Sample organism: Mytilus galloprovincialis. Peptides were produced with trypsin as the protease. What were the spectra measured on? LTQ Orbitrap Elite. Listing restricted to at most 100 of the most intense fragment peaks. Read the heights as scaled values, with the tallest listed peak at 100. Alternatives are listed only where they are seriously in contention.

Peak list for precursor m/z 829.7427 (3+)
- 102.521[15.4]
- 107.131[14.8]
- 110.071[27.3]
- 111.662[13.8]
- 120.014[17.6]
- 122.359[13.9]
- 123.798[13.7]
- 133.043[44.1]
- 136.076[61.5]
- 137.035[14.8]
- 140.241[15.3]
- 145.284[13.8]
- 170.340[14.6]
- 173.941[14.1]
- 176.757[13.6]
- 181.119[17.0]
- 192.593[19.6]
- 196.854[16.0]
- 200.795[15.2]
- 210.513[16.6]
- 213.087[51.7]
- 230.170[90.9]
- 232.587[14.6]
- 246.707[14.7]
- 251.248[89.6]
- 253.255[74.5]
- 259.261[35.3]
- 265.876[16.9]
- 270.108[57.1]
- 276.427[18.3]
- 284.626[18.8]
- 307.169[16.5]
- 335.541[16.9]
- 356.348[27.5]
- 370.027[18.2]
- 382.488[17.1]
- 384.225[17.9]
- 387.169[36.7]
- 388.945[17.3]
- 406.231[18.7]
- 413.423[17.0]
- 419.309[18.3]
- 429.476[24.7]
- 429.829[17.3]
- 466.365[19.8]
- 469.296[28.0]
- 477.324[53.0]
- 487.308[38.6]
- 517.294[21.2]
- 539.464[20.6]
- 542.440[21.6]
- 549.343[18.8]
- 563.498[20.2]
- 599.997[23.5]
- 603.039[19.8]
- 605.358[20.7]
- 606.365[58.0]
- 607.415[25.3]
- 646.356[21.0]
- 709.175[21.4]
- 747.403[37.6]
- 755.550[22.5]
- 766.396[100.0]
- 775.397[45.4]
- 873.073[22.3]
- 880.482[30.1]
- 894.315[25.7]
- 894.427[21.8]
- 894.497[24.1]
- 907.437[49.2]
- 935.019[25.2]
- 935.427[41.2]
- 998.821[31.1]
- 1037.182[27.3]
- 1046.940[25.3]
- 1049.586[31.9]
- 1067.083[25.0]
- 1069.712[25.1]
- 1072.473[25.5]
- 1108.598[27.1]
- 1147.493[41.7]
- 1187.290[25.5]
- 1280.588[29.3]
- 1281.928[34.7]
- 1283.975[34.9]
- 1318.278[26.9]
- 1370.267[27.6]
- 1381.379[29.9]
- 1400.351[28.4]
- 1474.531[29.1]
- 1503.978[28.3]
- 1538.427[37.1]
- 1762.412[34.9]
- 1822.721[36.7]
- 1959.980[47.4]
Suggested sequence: EK[TMT6plex]C[Carbamidomethyl]QC[Carbamidomethyl]PDGYAGLLC[Carbamidomethyl]ETK[TMT6plex] (prob. 99%)
Chemical formula: C99[13C]8H173N25[15N]2O34S3
Theoretical neutral mass: 2486.2009 Da
Precursor mass error: +2.1 ppm
Bonds covered: 7 of 16
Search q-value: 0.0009
From protein: WNT inhibitory factor 1 (MGAL_10B008048, A0A8B6DZ40)
Protein positions: 327-343
Species: Mytilus galloprovincialis
Order taken from the database: E1-K2, C3-Q4, P6-A10, G11-L13, T16-K17
Annotated peaks:
477.324 y2
606.365 y3
766.396 y4
1049.586 y7
487.308 b2
775.397 b4
935.427 b5
469.296 b2-H2O
747.403 a4
907.437 a5
133.043 immonium C(cam)
136.076 immonium Y
230.170 tag ion